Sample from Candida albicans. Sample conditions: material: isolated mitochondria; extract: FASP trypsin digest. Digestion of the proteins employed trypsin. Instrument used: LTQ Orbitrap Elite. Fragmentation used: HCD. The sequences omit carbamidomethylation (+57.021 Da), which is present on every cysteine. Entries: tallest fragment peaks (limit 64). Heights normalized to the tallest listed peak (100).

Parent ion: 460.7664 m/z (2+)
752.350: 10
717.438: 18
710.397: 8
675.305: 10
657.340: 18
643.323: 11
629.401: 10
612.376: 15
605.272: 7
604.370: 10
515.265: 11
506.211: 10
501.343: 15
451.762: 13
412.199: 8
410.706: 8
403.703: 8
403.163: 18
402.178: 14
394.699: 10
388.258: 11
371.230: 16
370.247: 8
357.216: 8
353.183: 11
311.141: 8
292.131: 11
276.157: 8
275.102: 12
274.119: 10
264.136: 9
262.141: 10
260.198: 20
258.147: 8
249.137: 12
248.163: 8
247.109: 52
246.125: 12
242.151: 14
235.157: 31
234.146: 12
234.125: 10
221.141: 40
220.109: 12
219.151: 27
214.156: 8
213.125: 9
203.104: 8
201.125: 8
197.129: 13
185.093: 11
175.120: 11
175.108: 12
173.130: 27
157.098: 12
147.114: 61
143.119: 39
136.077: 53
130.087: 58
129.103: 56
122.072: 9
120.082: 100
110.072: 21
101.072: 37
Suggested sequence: QYQIQIK, probability 0.99
Elemental formula: C42H69N11O12; Theoretical neutral mass: 919.5127 Da; Precursor error: +6.0 ppm; Intensity explained: 40%; Backbone bonds with an ion: 5 of 6; From protein: Sec63 complex subunit (CAALFM_C404440WA, Q5A647); Measured neutral mass: 919.518 Da; Residues the ladder does not order: Q1-Y2
Assigned peaks: 147.11 [y1], 260.20 [y2], 388.26 [y3], 501.34 [y4], 629.40 [y5], 292.13 [b2], 129.10 [y1-H2O], 130.09 [y1-NH3], 370.25 [y3-H2O], 371.23 [y3-NH3], 612.38 [y5-NH3], 274.12 [b2-H2O], 275.10 [b2-NH3], 402.18 [b3-H2O], 403.16 [b3-NH3], 515.27 [b4-H2O], 643.32 [b5-H2O], 101.07 [a1], 264.14 [a2], 451.76 [p-H2O 2+], 136.08 [imm Y]